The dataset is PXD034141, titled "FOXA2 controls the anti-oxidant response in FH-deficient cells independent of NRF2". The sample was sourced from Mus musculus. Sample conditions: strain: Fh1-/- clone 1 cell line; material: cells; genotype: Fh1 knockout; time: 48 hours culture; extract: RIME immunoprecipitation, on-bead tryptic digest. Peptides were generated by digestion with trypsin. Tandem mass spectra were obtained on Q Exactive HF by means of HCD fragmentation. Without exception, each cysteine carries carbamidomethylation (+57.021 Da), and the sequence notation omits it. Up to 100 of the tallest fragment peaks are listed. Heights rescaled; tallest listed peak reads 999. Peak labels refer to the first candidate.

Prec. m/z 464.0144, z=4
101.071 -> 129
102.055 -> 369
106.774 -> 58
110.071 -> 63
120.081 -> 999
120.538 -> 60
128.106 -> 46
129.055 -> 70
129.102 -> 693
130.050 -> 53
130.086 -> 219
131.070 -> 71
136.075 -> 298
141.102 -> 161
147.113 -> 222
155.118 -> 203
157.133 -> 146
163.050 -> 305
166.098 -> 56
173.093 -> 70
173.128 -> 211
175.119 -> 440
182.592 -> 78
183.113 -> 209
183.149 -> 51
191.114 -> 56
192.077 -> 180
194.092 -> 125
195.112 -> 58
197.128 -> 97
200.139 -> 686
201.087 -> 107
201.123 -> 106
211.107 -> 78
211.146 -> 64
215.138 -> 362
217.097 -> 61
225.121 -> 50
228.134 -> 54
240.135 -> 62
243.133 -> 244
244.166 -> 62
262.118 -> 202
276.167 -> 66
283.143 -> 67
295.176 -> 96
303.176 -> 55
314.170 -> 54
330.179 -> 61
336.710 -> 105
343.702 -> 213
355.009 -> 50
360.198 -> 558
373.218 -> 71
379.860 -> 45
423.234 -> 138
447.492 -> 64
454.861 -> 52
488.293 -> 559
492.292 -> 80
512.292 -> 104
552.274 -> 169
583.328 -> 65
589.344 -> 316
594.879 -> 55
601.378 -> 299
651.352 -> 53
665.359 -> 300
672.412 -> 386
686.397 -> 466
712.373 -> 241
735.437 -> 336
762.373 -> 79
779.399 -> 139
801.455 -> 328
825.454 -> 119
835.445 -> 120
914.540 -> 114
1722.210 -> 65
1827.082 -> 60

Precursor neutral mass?
1852.028 Da [(m/z − 1.00728) × 4].

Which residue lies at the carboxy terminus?
Arginine, symbol R.

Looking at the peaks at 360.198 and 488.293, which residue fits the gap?
The spacing of 128.095 matches lysine (K), whose residue mass is 128.095.

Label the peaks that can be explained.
{"y1 +R": 175.119, "y2 +Q": 303.176, "y3 +G": 360.198, "y4 +K": 488.293, "y5 +L": 601.378, "y6 +A": 672.412, "y6++": 336.710, "y7 +E": 801.455, "y8 +I": 914.540, "b2 +NI": 228.134, "b2-NH3": 211.107, "a2": 200.139, "int(AEI)": 314.170, "int(NRLQ)": 512.292, "Q immonium": 101.071, "E immonium": 102.055}

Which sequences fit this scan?
NINRLQAEIEALKGQR
Confidence: near certain
Close rivals: none in contention

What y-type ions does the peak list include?
y1, y2, y3, y4, y5, y6, y7 and y8.

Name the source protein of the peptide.
Keratin, type II cytoskeletal 8 (Krt8, P11679), residues 319 to 334.

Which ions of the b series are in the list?
b2.